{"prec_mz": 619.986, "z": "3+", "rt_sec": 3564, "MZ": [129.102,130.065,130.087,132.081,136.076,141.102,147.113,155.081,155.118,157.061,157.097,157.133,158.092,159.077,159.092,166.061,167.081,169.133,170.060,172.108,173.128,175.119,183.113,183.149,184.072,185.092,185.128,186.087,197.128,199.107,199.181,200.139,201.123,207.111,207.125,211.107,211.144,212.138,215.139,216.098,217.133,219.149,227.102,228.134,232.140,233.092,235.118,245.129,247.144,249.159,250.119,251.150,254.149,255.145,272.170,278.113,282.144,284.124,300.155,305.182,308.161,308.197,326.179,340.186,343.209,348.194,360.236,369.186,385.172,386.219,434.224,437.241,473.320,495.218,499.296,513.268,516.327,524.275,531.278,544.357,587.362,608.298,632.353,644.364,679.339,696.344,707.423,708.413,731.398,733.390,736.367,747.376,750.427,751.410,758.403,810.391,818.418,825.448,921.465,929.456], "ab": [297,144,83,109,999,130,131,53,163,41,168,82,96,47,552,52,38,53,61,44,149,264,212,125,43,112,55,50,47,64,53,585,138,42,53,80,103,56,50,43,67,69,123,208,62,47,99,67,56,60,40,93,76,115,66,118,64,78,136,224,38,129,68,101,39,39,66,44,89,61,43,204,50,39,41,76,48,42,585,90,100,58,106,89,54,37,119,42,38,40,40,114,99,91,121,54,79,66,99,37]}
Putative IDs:
* NISPPLEWYNLPEGTK: confident, 99%
Modifications: none | Elemental formula: C86H128N20O26 | Theoretical neutral mass: 1856.9309 Da | Explained intensity: 45% | Backbone bonds with an ion: 8 of 15 | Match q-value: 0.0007 | Order not fixed by the main ion series: N1-I2, S3-W8, G14-T15
Fragment assignments:
129.102  y(1)-H2O
130.087  y(1)-NH3
136.076  imm(Y)
147.113  y(1)
159.092  imm(W)
200.139  a(2)
211.107  b(2)-NH3
228.134  b(2)
282.144  internal-SPP
284.124  internal-PEG
305.182  y(3)
308.197  internal-PPL
340.186  internal-PLE
385.172  internal-PEGT
434.224  y(4)
437.241  internal-PPLE
513.268  y(5)-H2O
531.278  y(5)
644.364  y(6)
733.390  b(7)-H2O
758.403  y(7)
921.465  y(8)

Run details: Enzyme: trypsin. The peptide ions were fragmented by HCD.